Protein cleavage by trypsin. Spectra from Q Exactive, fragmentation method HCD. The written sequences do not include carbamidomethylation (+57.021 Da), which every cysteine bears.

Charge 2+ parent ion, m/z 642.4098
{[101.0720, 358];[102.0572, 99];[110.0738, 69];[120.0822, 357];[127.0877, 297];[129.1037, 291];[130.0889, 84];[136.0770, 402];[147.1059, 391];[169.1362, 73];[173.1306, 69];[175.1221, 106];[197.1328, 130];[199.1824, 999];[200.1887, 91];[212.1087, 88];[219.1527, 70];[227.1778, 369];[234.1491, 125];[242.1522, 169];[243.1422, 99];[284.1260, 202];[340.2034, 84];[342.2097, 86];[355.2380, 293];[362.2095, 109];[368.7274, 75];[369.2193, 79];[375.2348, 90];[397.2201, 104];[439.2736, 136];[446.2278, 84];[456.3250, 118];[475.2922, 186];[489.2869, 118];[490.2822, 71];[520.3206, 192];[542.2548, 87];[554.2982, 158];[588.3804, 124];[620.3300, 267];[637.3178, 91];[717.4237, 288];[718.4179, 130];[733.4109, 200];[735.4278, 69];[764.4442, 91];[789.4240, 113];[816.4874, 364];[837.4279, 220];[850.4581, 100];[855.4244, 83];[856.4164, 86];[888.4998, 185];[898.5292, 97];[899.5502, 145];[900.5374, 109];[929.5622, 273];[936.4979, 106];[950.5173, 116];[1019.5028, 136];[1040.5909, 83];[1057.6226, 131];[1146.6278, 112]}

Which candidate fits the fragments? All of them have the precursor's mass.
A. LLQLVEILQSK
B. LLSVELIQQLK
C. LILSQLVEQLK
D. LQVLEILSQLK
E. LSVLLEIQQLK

The answer is A.

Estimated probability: 99%
Peak annotations: 101.0720 Q immonium; 102.0572 E immonium; 129.1037 y1-H2O; 130.0889 y1-NH3; 199.1824 a2; 227.1778 b2; 234.1491 y2; 355.2380 b3; 362.2095 y3; 475.2922 y4; 520.3206 y9-H2O++; 588.3804 y5; 717.4237 y6; 816.4874 y7; 929.5622 y8; 1040.5909 y9-NH3; 1057.6226 y9